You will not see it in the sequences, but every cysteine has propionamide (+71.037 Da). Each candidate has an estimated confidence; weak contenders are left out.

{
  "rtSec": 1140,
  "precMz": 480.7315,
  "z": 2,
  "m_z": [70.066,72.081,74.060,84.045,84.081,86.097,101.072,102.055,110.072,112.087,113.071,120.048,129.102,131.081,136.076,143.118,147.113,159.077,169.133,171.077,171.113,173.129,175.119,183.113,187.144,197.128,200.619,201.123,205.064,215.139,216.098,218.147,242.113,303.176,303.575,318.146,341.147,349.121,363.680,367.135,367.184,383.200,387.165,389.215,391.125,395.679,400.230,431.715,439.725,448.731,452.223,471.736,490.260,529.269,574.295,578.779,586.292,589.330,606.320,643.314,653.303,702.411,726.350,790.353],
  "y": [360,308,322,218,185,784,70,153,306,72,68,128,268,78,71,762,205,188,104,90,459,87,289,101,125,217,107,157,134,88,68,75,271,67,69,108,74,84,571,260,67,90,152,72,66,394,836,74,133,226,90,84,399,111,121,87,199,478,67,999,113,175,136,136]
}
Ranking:
  GLM(+15.99)GEPGQR: 0.95
  GLM(+15.99)GEGPQR: 0.05
The order of two neighbouring residues is in doubt.
Modified residues: oxidation on M3
Molecular formula: C38H65N13O14S
Monoisotopic mass: 959.4495 Da
Precursor mass error: -1.1 ppm
Backbone bonds with an ion: 6 of 8
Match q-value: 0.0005
Protein: Collagen alpha-3(IV) chain (COL4A3, Q28084)
Position in protein: 71-79
Peak annotations (top candidate):
70.066: P immonium
84.045: E-18 immonium
86.097: L/I immonium
101.072: Q immonium
102.055: E immonium
112.087: R-17 immonium
143.118: a2
171.113: b2
175.119: y1
303.176: y2
318.146: b3
341.147: int(GEPG)
363.680: y7-64(2+)
387.165: y7-17(2+)
395.679: y7(2+)
448.731: parent-64(2+)
452.223: y8(2+)
471.736: parent-18(2+)
586.292: y5
643.314: y6
726.350: y7-64
790.353: y7
Likely interfering peptide: ASTLVTNQK/2 at m/z 481.27, with y1 147.113, b2 159.077, y3 389.215, y4 490.260, y5 589.330, y6 702.411

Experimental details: The sample was taken from Bos taurus. Sample details: strain: German Holstein; material: kidney cortex and medulla; medium: total mixed ration, 15% crude protein. For digestion, trypsin was used. Data were collected on Q Exactive HF.